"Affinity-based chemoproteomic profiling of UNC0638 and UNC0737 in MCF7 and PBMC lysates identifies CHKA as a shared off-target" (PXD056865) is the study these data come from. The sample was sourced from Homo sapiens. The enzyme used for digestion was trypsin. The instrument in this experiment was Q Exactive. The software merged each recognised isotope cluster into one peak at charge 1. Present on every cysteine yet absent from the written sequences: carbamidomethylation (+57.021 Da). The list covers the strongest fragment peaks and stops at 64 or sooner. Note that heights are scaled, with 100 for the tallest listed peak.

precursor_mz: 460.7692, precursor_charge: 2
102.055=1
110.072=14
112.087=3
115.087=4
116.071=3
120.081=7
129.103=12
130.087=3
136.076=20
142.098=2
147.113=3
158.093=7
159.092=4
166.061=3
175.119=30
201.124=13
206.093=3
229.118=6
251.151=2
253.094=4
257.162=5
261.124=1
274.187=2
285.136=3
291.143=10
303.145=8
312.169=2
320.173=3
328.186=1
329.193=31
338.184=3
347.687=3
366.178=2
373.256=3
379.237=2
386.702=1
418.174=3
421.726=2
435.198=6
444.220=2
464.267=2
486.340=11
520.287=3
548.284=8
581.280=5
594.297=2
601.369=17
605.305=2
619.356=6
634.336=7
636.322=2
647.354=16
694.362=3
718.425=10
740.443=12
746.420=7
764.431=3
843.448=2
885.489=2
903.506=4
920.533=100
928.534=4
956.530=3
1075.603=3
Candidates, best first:
  YRDIVVR (0.99)
Molecular formula: C41H69N13O11; Mass error: -0.1 ppm; Cleavages seen: 6 of 6; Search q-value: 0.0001; Species: Homo sapiens; Neutral mass: 919.524 Da; Order not fixed by the main ion series: none
Marked peaks: R-17 immonium (112.09), Y immonium (136.08), y1-17 (158.09), y1 (175.12), y2-17 (257.16), y2 (274.19), b2-17 (303.15), b2 (320.17), int DIV (328.19), y3 (373.26), y6^2+ (379.24), b3-17 (418.17), b3 (435.20), y4 (486.34), a4 (520.29), b4 (548.28), y5 (601.37), a5 (619.36), b5 (647.35), a6 (718.43), y6-17 (740.44), b6 (746.42), precursor (920.53)